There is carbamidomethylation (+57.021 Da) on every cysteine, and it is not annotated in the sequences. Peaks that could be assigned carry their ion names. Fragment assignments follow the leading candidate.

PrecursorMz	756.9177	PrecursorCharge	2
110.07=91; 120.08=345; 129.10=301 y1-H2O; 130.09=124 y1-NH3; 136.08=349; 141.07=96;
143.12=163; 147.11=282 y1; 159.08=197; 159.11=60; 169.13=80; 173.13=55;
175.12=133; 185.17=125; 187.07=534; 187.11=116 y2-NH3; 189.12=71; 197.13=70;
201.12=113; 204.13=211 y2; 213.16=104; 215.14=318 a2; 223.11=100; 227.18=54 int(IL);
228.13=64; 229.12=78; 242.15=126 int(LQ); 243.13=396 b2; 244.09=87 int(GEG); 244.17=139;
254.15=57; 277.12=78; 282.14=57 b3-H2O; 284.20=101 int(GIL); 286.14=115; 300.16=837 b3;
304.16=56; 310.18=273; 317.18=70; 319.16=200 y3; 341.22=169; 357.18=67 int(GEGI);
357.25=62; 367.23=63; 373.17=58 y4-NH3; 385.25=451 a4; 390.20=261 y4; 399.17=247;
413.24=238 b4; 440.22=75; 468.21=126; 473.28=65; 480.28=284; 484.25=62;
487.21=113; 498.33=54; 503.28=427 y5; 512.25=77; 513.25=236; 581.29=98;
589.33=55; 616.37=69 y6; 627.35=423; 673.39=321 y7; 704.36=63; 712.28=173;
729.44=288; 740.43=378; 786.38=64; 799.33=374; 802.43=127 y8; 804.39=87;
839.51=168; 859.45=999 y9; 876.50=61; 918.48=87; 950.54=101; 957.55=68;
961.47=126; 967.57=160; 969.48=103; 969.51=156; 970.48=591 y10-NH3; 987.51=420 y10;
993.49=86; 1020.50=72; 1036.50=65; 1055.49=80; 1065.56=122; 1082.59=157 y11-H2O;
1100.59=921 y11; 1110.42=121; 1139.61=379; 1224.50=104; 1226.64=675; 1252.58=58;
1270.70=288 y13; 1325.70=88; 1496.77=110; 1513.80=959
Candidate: LEGILQGEGILADGK [99%]
Mass error: +0.9 ppm
Backbone bonds with an ion: 13 of 14
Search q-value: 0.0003
Likely co-fragmented peptide: GEVSGDQVIFGIYK (2+), giving b2 187.07, b3 286.14, y2 310.18, y4 480.28, y5 627.35, y6 740.43, y7 839.51, y8 967.57, y10 1139.61, y11 1226.64

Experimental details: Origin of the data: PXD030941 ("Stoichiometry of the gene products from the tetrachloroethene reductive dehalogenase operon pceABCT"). Cleavage enzyme: trypsin. Source instrument: Orbitrap Exploris 480.